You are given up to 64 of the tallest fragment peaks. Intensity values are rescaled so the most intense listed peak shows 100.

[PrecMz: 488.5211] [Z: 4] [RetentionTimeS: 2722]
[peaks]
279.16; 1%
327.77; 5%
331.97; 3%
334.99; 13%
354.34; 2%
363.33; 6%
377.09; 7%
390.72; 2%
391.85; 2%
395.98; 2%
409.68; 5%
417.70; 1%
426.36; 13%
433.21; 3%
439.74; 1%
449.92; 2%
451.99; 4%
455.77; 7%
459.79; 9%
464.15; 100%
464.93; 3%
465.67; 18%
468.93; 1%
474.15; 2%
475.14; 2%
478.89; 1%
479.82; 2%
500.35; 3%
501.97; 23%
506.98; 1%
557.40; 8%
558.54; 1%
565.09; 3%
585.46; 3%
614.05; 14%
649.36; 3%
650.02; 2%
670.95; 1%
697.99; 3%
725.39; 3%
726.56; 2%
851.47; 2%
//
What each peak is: 395.98 [y3++] | 501.97 [y5++] | 585.46 [y6++] | 614.05 [y7++] | 697.99 [y9++] | 465.67 [y9+++] | 500.35 [b3] | 557.40 [b4] | 725.39 [b6] | 363.33 [b6++] | 565.09 [y7-H3PO4++] | 459.79 [y9-H2O+++] | 851.47 [b8-H3PO4] | 426.36 [b8-H3PO4++] | 464.15 [prec-H3PO4++++] | 558.54 [b4 iso1]
Putative peptide: (tmt)-AAQGPAGS(ph)PDK(tmt)GK(tmt)
Reliability: 0.99
Also possible: nothing close
PTMs: a TMT 6/10/11-plex tag on the N-terminus, phosphorylation on S8, a TMT 6/10/11-plex tag on K11 and a TMT 6/10/11-plex tag on K13
Protein's organism: Mus musculus

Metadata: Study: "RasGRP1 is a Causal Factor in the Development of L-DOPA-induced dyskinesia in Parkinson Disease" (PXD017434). This one is from Mus musculus. Experimental condition: material: striatum; treatment: L-DOPA; extract: phosphopeptide enrichment (Fe-NTA). The proteins underwent trypsin digestion. Fragmentation by CID; spectra measured on Orbitrap Fusion. MS2 resolution: low (0.5 m/z tolerance).